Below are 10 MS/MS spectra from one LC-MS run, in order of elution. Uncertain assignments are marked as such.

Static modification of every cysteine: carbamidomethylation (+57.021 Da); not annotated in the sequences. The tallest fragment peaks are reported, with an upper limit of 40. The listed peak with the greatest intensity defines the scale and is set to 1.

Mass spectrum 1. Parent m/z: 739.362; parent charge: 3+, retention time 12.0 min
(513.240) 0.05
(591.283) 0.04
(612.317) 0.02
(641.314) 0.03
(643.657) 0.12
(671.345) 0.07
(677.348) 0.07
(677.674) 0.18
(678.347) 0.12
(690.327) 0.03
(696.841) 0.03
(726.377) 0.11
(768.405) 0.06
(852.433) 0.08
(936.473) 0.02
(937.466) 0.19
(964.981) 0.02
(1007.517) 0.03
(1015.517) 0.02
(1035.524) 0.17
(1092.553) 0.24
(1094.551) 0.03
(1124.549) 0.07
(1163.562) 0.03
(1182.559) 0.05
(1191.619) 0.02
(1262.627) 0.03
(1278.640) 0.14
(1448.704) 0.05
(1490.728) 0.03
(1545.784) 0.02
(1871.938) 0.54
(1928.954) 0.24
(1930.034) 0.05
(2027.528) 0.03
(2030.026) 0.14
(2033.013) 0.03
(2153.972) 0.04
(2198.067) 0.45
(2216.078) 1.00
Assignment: GETGPAGRP[+15.9949]GEVGPP[+15.9949]GPP[+15.9949]GPAGEK (0.35); other (0.65)
Matched peaks: 2216.08: precursor, 1871.94: y20, 1092.55: y12, 1928.95: y21, 1035.52: y11, 2030.03: y22, 1278.64: b14, 726.38: b8, 852.43: y18++, 671.35: y7, 677.35: y22+++, 1124.55: b12, 768.41: y8, 1448.70: b16, 513.24: b6, 591.28: b13++, 1490.73: y16, 1163.56: b13-H2O, 1191.62: y13, 936.47: y20++, 1015.52: y22++, 964.98: y21++

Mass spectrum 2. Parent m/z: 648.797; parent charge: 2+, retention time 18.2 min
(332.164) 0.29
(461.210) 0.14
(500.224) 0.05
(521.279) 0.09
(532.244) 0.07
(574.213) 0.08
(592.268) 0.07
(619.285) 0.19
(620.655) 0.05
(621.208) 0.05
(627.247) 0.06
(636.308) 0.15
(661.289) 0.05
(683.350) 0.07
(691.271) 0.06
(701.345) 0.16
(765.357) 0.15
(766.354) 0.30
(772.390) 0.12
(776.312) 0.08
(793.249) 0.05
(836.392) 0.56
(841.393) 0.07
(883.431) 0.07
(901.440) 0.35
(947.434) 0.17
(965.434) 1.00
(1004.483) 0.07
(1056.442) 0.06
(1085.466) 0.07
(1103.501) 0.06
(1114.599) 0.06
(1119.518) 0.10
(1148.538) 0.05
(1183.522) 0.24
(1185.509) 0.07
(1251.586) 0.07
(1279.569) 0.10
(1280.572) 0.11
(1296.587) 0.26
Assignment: LW[+31.9898]EAEDM[+15.9949]VQK (0.90)
Theoretical neutral mass: 1295.5704 Da
Matched peaks: 965.43: y8, 836.39: y7, 901.44: y8-CH4SO, 332.16: b2, 1296.59: precursor, 1183.52: y9, 619.29: y5-NH3, 947.43: y8-H2O, 636.31: y5, 765.36: y6, 461.21: b3, 772.39: y7-CH4SO, 521.28: y4, 776.31: b6, 532.24: b4, 661.29: b5

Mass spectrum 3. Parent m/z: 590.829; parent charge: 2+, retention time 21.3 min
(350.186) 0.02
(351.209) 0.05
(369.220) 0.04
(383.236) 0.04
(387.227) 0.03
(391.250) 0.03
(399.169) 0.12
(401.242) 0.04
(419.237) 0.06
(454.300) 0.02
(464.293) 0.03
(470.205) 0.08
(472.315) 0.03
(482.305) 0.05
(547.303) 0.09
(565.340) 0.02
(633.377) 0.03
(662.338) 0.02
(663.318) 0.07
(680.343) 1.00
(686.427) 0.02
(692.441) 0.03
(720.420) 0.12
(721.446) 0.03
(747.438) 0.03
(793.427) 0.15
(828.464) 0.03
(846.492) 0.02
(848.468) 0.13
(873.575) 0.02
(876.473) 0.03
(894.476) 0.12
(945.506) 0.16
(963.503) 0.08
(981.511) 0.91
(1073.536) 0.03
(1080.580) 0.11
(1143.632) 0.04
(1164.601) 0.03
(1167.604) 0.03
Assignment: unidentified

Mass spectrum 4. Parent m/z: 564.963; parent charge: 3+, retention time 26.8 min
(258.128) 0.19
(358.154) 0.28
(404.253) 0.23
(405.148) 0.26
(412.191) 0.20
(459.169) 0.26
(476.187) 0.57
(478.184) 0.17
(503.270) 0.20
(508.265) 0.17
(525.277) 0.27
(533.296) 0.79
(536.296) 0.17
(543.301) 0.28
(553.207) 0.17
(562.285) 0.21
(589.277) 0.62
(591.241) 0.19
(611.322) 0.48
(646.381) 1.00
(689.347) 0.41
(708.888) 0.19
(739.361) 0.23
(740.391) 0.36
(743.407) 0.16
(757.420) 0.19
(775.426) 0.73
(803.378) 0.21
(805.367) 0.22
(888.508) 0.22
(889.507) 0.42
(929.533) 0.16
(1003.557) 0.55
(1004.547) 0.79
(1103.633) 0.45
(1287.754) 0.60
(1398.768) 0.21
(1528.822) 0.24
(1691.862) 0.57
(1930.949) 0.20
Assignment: M[+15.9949]QEALVDLELEKEK selected as M+2 (0.99)
Theoretical neutral mass: 1689.8495 Da
Matched peaks: 646.38: y5, 533.30: y4, 775.43: y6, 476.19: b4, 889.51: y7 isotope, 405.15: b3, 404.25: y3, 888.51: y7, 757.42: y6-H2O

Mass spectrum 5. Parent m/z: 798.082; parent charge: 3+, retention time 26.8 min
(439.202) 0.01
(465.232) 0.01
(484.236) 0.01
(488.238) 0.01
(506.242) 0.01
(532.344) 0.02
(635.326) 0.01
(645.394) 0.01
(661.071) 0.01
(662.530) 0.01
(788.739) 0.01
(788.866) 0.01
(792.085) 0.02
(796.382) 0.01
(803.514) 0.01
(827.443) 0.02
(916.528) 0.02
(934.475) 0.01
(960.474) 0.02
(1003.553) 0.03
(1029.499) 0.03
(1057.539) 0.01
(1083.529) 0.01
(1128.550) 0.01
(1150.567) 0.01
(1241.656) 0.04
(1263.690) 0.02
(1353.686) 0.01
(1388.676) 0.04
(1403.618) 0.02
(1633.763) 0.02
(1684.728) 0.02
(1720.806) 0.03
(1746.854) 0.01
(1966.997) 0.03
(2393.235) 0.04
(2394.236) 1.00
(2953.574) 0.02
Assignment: NPKPSSETSTVLM[+15.9949]SDGVLSQAVK selected as M+1 (0.90)
Theoretical neutral mass: 2390.1999 Da
Matched peaks: 1241.66: b12, 1388.68: b13, 1003.55: y10, 1029.50: b10, 1263.69: y12, 916.53: y9, 792.09: precursor-NH3+++, 645.39: y6, 1746.85: b17, 1150.57: y11, 934.48: y18++, 506.24: b10-H2O++, 1128.55: b11

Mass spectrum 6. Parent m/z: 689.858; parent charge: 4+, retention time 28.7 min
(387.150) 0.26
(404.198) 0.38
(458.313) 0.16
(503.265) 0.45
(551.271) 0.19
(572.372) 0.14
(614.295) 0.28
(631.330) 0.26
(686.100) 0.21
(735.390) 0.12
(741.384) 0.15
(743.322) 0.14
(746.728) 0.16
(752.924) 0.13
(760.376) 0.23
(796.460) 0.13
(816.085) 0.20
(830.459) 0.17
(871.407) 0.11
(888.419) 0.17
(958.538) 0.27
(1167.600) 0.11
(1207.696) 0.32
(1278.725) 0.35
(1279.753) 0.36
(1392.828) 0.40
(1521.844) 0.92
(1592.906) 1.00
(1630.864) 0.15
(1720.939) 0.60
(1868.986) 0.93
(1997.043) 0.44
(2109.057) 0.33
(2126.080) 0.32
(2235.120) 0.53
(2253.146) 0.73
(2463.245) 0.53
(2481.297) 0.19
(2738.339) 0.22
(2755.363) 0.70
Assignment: FQQVQEQM[+15.9949]EAEIAHLKQENGILR selected as M+1 (0.85); other (0.15)
Theoretical neutral mass: 2754.3759 Da
Matched peaks: 2253.15: y19, 1720.94: y15, 2463.25: y21-NH3, 2235.12: y19-H2O, 503.27: b4, 404.20: b3, 1278.73: y11, 1207.70: y10, 614.30: b5-NH3, 631.33: b5, 760.38: b6, 888.42: b7, 458.31: y4, 743.32: b6-NH3, 796.46: y14++, 1167.60: y20-H2O++, 871.41: b7-NH3

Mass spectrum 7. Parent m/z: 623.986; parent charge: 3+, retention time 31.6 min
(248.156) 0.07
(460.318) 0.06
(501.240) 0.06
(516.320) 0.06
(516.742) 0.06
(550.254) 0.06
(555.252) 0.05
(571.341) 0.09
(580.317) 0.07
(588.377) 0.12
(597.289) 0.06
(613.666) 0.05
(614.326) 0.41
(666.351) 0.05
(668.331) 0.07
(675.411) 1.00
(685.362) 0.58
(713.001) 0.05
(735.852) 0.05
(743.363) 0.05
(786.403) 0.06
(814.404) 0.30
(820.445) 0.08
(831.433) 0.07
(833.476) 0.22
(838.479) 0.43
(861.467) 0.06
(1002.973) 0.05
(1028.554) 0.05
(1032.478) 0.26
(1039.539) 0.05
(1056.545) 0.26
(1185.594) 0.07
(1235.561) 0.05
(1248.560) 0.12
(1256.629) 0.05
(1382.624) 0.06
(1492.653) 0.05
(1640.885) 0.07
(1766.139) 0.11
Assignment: KEENLAEW[+31.9898]YSQVITK (0.90)
Theoretical neutral mass: 1868.9156 Da
Matched peaks: 675.41: y6, 685.36: b6, 838.48: y7, 614.33: b5, 814.40: b7, 1056.55: y8, 1032.48: b8, 588.38: y5, 668.33: b6-NH3, 1185.59: y9, 501.24: b4, 597.29: b5-NH3, 516.74: b8++, 460.32: y4, 1256.63: y10

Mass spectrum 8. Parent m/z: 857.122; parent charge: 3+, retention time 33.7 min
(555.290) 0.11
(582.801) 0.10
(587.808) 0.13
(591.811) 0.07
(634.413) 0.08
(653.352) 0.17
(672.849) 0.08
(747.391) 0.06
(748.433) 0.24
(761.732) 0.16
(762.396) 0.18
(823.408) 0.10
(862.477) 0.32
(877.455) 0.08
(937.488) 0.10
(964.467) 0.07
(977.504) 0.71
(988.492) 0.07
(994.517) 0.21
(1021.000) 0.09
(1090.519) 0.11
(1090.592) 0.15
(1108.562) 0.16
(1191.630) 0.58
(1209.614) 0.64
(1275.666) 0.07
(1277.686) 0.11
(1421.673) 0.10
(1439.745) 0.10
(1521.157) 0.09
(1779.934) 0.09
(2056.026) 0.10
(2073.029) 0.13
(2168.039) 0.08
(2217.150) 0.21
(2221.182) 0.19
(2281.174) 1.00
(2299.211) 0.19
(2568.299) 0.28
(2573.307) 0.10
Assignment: AAKIITHPNFNGNTLDNDIM[+15.9949]LIK (0.90)
Theoretical neutral mass: 2568.3370 Da | Peptide ends: one end was not made by the enzyme
Matched peaks: 2281.17: y20-H2O, 977.50: y8, 1191.63: y10, 862.48: y7, 748.43: y6, 2299.21: y20, 653.35: y11++, 1090.59: y9, 2073.03: y18, 587.81: y10-NH3++, 672.85: y12-H2O++

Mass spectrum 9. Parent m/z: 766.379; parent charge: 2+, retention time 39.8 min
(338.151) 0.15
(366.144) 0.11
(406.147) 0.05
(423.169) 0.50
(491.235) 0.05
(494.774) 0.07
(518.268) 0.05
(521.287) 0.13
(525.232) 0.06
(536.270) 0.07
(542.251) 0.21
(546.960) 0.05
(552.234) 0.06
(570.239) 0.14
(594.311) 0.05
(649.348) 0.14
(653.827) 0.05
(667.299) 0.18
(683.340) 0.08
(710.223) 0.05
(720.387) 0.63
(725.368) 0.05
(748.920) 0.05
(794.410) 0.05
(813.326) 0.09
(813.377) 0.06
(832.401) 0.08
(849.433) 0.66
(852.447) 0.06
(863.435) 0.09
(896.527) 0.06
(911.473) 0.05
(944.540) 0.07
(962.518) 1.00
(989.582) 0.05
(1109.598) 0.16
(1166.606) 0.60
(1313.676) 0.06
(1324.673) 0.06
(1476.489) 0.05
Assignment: W[+31.9898]FGFLEAQQAFR (0.90)
Theoretical neutral mass: 1530.7256 Da
Matched peaks: 962.52: y8, 849.43: y7, 720.39: y6, 1166.61: y10, 423.17: b3, 1109.60: y9, 338.15: a2, 649.35: y5, 570.24: b4, 521.29: y4, 366.14: b2, 832.40: y7-NH3, 552.23: b4-H2O, 1313.68: y11

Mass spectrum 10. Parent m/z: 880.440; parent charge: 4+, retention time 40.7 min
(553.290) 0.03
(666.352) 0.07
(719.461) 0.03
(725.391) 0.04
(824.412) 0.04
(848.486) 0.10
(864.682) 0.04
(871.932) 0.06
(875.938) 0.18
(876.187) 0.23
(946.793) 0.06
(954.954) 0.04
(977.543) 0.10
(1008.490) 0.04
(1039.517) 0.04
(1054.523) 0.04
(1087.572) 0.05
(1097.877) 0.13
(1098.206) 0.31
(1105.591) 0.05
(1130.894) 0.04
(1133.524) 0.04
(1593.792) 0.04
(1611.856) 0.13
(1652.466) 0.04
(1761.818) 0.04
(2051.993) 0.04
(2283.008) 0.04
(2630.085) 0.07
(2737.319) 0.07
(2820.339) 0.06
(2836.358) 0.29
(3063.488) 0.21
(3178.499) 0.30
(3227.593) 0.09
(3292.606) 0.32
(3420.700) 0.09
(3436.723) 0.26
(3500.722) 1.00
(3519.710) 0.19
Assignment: QVLDNLTM[+31.9898]EKSDLEMQYETLQEELM[+15.9949]ALKK (0.25); QVLDNLTMEKSDLEM[+31.9898]QYETLQEELM[+15.9949]ALKK (0.10); other (0.65)
Matched peaks, assuming the first: 1098.21: y27+++ isotope, 3178.50: y26, 2836.36: y23, 876.19: precursor-NH3++++, 3063.49: y25, 875.94: precursor-H2O++++, 1097.88: y27+++, 1611.86: y13, 977.54: y8, 848.49: y7, 3227.59: y27-CH4SO, 666.35: b6-NH3, 1087.57: y9-H2O, 1105.59: y9, 2283.01: b19-H2O, 1130.89: y28+++, 1593.79: y13-H2O, 1761.82: b15-H2O, 719.46: y6, 553.29: y9++

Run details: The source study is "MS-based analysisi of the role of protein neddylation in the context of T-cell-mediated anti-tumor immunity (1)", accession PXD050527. Species sampled: Mus musculus. Recorded for this sample: extract: SDS-PAGE lane, in-gel tryptic digest. The proteins were cleaved with trypsin. MS used: timsTOF Pro.